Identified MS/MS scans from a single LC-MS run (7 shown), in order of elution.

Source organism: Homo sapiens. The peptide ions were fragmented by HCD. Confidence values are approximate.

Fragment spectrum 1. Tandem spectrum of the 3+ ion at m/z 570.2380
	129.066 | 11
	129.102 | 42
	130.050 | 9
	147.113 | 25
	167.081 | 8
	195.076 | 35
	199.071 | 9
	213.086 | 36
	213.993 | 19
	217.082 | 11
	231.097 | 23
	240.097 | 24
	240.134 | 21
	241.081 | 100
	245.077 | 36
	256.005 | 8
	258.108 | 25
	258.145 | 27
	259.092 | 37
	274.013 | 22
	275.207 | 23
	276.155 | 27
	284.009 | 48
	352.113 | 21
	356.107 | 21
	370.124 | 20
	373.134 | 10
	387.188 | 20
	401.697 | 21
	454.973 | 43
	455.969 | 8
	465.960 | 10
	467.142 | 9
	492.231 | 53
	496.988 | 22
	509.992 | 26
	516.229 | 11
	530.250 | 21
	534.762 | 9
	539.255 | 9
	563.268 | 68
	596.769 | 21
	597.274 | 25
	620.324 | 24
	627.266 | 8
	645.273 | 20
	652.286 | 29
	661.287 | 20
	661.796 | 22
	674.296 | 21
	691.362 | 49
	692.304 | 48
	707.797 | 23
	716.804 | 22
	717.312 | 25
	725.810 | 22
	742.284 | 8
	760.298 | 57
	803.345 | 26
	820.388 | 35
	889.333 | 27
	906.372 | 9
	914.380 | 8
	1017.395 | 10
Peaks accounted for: y1-H2O+ (129.102); y1+ (147.113); b2-H2O+ (240.134); b2+ (258.145); y2+ (276.155); int DEQ (373.134); b3+ (387.188); y4+ (492.231); b4+ (516.229); y5+ (563.268); b5-H2O+ (627.266); b5+ (645.273); y6-H2O+ (674.296); y6+ (692.304); b6-H2O+ (742.284); b6+ (760.298); y7-NH3+ (803.345); b7+ (889.333); b8+ (1017.395)
Hits:
1) KEEEEDEQEASEEK - confident, 99%

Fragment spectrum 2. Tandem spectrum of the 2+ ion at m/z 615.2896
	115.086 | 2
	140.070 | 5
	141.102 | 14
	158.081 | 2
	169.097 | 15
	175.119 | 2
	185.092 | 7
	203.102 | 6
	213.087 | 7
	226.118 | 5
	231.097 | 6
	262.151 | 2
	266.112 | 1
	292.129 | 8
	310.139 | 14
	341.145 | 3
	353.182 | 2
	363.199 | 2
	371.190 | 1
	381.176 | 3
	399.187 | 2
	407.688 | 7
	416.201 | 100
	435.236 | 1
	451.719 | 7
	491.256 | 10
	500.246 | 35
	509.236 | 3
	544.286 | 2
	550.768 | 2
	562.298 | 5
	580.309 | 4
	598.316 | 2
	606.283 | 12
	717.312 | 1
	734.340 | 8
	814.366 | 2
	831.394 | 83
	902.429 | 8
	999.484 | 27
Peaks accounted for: int PA-CO (141.102); int PA (169.097); y1+ (175.119); a2+ (203.102); b2-H2O+ (213.087); int PQ (226.118); b2+ (231.097); y2+ (262.151); b3-H2O+ (310.139); int PQN[Deamidated] (341.145); y3+ (363.199); a4+ (371.190); b4-H2O+ (381.176); b4+ (399.187); y7-NH3++ (407.688); y7++ (416.201); y8++ (451.719); y4+ (491.256); y9++ (500.246); int PAPQN[Deamidated] (509.236); y10++ (550.768); y5+ (606.283); y6-NH3+ (717.312); y6+ (734.340); y7-NH3+ (814.366); y7+ (831.394); y8+ (902.429); y9+ (999.484)
Hits:
1) ETPAPQN[Deamidated]QTSR - fairly confident, 95%

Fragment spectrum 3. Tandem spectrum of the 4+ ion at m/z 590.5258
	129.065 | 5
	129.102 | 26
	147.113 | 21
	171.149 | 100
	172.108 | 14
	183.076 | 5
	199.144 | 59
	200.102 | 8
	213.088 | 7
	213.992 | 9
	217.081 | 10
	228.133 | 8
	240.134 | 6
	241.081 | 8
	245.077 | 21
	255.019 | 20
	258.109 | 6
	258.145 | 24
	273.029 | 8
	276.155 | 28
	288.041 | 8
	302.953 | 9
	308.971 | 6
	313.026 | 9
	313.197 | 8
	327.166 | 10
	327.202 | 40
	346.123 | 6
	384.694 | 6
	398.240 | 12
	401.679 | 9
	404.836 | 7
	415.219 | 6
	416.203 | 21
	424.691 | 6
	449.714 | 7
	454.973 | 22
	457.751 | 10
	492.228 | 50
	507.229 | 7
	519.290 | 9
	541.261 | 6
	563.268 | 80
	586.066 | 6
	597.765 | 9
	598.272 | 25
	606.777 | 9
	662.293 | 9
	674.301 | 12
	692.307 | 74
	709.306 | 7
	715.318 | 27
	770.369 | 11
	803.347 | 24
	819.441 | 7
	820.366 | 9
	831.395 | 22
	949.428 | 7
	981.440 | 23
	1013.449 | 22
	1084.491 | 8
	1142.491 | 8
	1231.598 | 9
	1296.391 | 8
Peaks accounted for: y1-H2O+ (129.102); y1+ (147.113); y2-H2O+ (258.145); y2+ (276.155); int VVQ (327.202); int SEE (346.123); int VVQA (398.240); y7-H2O++ (401.679); y4+ (492.228); b9++ (519.290); y5+ (563.268); y6-H2O+ (674.301); y6+ (692.307); b13++ (770.369); y7-NH3+ (803.347); y7+ (820.366)
Hits:
1) RVVQAPKEEEEDEQEASEEK - fairly confident, 90%

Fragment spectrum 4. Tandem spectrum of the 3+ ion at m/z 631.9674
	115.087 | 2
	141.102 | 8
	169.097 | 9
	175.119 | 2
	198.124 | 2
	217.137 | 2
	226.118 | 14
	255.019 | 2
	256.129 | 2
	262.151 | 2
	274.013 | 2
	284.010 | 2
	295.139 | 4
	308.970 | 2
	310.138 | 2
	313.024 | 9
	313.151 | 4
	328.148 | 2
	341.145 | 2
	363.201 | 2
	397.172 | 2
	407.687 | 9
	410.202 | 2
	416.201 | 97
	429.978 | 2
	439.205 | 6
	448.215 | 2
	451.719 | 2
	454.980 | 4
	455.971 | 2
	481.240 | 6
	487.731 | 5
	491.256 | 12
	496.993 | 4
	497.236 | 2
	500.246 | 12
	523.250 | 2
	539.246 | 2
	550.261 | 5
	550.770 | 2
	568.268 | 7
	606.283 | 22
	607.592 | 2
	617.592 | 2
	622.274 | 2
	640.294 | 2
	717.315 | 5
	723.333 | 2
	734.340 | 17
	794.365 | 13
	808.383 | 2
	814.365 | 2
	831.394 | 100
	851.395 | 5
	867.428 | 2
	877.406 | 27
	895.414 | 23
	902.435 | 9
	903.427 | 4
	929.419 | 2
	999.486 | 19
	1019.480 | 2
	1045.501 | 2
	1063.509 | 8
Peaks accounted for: a2+ (141.102); b2+ (169.097); y1+ (175.119); int PQ-CO (198.124); int PQ (226.118); b3+ (256.129); y2+ (262.151); int SPQ-H2O (295.139); int PET-H2O (310.138); int SPQ (313.151); int PET (328.148); int PQN[Deamidated] (341.145); y3+ (363.201); y7-NH3++ (407.687); int PSPQ (410.202); y7++ (416.201); y8++ (451.719); b5+ (481.240); y4+ (491.256); int PSPQS (497.236); y9++ (500.246); int PQSPE (539.246); b6-H2O+ (550.261); y10++ (550.770); b6+ (568.268); y5+ (606.283); int PQSPET (640.294); y6-NH3+ (717.315); y6+ (734.340); b8+ (794.365); y7-NH3+ (814.365); y7+ (831.394); b9-H2O+ (877.406); b9+ (895.414); y8+ (902.435); y9+ (999.486); b11-H2O+ (1045.501); b11+ (1063.509)
Hits:
1) APSPQSPETPAPQN[Deamidated]QTSR - fairly confident, 95%

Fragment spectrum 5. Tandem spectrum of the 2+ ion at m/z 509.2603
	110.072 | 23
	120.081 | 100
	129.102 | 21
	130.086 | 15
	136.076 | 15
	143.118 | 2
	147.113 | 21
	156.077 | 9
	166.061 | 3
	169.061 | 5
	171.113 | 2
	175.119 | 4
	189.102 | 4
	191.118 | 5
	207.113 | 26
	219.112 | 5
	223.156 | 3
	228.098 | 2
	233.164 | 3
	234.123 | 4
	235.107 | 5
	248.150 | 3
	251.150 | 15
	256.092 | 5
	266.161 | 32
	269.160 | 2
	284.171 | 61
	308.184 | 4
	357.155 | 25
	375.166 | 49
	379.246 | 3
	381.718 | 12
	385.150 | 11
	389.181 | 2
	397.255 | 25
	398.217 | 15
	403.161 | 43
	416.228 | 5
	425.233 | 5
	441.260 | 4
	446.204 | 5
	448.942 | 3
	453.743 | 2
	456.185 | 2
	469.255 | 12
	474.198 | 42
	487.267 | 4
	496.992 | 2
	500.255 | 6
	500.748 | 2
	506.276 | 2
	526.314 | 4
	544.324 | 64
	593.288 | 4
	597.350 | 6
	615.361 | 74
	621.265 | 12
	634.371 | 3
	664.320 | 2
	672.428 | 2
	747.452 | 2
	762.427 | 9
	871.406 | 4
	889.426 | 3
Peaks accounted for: Imm-H (110.072); Imm-F (120.081); y1-H2O+ (129.102); y1-NH3+ (130.086); y1+ (147.113); b2+ (169.061); int FA-CO (191.118); int SF-CO (207.113); int FA (219.112); int IH-CO (223.156); a3+ (228.098); int SF (235.107); int IH (251.150); b3+ (256.092); y2-H2O+ (266.161); y2+ (284.171); y5++ (308.184); a4+ (375.166); y3-H2O+ (379.246); y6++ (381.718); b4-H2O+ (385.150); y3+ (397.255); int FIH (398.217); b4+ (403.161); y7-H2O++ (416.228); y7++ (425.233); a5+ (446.204); y8++ (453.743); b5-H2O+ (456.185); int AFIH (469.255); b5+ (474.198); prec-H2O++ (500.255); prec-NH3++ (500.748); y4-H2O+ (526.314); y4+ (544.324); y5+ (615.361); b6+ (621.265); y6+ (762.427); b8+ (871.406)
Hits:
1) [Gln->pyro-Glu]-QGSFAFIHK - confident, 99%

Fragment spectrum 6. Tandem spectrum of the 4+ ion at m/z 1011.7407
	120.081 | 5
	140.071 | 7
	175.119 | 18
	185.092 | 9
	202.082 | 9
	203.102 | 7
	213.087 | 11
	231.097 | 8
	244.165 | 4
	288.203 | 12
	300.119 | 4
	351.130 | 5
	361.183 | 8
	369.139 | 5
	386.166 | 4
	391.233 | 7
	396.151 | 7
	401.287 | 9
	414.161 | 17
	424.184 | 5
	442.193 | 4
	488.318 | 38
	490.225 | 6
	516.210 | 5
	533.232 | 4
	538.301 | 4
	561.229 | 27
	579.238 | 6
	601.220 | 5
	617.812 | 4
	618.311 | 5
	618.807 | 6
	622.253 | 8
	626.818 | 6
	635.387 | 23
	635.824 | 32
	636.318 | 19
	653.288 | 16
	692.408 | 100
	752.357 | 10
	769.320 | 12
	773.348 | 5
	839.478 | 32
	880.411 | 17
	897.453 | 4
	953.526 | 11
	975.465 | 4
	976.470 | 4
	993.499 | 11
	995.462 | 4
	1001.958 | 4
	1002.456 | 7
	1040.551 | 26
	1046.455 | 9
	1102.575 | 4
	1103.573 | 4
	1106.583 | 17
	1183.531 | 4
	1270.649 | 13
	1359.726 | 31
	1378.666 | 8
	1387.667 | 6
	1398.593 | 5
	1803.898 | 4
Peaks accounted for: Imm-F (120.081); y1+ (175.119); int SN (202.082); int ET-CO (203.102); int ET-H2O (213.087); int ET (231.097); y2+ (288.203); y3+ (401.287); y4+ (488.318); y11-H2O++ (626.818); y5+ (635.387); y11++ (635.824); y6+ (692.408); y7+ (839.478); y8+ (953.526); y9+ (1040.551); y11+ (1270.649); b24-H2O++ (1378.666); b24++ (1387.667)
Hits:
1) [Carbamyl]-EASEEKASEEEKAWLMASRQQLAKETSNFGFSLLR - fairly confident, 90%

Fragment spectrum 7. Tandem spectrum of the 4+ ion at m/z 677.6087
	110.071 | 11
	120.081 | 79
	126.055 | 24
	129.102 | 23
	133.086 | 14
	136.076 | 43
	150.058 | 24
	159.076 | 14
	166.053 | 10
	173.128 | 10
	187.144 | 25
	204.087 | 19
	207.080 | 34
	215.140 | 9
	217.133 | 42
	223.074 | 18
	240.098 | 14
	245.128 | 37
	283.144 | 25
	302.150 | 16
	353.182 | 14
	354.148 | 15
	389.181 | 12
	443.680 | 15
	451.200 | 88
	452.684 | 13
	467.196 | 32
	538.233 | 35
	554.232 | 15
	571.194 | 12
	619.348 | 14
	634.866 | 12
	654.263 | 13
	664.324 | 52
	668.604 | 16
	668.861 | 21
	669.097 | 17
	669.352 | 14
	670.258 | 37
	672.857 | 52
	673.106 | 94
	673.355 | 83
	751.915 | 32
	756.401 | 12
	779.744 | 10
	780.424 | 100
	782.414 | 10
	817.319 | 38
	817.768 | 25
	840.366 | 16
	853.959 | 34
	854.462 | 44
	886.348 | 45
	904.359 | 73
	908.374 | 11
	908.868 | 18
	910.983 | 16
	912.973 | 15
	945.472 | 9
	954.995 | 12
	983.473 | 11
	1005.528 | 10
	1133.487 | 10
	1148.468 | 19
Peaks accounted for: Imm-H (110.071); Imm-F (120.081); b2-NH3+ (240.098); b3-NH3+ (353.182); y10++ (634.866); prec-H2O++++ (672.857); prec-NH3++++ (673.106); prec-NH3++++ isotope (673.355); y12++ (751.915); y20+++ (779.744); y13++ (780.424); y14++ (853.959); y14++ isotope (854.462); b16++ (910.983); b9-NH3+ (983.473)
Hits:
1) QQLAKETSNFGFSLLRKISMRHD with an M+1 precursor - fairly confident, 90%